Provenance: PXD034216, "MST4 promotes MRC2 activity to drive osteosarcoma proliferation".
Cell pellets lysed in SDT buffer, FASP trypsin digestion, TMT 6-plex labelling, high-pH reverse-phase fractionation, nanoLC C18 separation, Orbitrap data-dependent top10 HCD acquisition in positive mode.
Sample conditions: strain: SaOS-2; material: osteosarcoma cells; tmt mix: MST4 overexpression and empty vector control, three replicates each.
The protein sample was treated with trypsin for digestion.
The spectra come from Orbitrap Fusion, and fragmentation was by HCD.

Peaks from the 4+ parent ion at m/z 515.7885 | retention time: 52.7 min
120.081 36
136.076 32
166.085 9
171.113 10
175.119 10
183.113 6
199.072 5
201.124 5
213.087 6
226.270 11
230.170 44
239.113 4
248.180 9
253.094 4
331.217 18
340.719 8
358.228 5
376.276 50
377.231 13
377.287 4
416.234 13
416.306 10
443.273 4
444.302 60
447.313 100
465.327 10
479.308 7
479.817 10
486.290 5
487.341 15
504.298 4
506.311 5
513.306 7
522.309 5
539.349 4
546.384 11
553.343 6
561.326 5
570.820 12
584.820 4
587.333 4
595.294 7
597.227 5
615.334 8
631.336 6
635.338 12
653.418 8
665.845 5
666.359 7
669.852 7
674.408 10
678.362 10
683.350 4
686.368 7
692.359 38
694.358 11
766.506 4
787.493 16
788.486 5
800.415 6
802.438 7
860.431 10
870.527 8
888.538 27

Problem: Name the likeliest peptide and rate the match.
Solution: [+229.1629]-FPSLLTHN[+0.9840]ENMVAK[+229.1629] (probable, 95%)

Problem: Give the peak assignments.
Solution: y2 = 447.31 | y1 = 376.28 | intact tag = 230.17 | b10 2+ = 692.36 | immonium F = 120.08 | b6 = 888.54 | b5 = 787.49 | b9 2+ = 635.34 | b8 2+ = 570.82 | y3 = 546.38 | b4 = 674.41 | internal-VA = 171.11 | b6-H2O = 870.53 | b7 2+ = 513.31 | internal-SL-H2O = 183.11 | internal-SL = 201.12 | b3 = 561.33 | b10-H2O 2+ = 683.35 | b7-H2O 2+ = 504.30 | internal-TH = 239.11 | internal-HN[+0.9840] = 253.09

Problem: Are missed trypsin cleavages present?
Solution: None were missed.